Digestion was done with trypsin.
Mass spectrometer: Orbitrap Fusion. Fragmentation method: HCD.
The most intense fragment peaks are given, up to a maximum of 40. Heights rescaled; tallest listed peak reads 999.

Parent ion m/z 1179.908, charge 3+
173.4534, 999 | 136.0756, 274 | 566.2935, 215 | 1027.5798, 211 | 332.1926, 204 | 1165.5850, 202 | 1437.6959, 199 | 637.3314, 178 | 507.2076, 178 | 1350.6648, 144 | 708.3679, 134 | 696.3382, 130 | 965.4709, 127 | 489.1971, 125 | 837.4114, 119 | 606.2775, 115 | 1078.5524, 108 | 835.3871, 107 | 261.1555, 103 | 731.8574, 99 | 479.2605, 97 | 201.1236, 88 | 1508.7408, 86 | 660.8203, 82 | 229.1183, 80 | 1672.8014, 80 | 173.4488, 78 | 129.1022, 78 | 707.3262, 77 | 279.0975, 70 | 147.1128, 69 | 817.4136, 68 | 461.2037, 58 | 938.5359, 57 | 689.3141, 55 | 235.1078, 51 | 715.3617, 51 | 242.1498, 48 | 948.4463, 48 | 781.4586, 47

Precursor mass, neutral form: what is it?
3536.702 Da, from (m/z − 1.00728) × 3.

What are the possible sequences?
EVYDVTGAGDTVLAALGYAYASGQSIQEAASFANK, near certain, 99%

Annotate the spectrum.
129.1022 = y1-H2O, 136.0756 = immonium Y, 147.1128 = y1, 201.1236 = a2, 229.1183 = b2, 235.1078 = internal-YA, 242.1498 = internal-IQ, 261.1555 = y2, 279.0975 = internal-YD, 332.1926 = y3, 479.2605 = y4, 489.1971 = b4-H2O, 507.2076 = b4, 566.2935 = y5, 606.2775 = b5, 637.3314 = y6, 689.3141 = b6-H2O, 707.3262 = b6, 708.3679 = y7, 835.3871 = b8, 837.4114 = y8, 948.4463 = y9-NH3, 965.4709 = y9, 1078.5524 = y10, 1165.5850 = y11, 1350.6648 = y13, 1437.6959 = y14, 1508.7408 = y15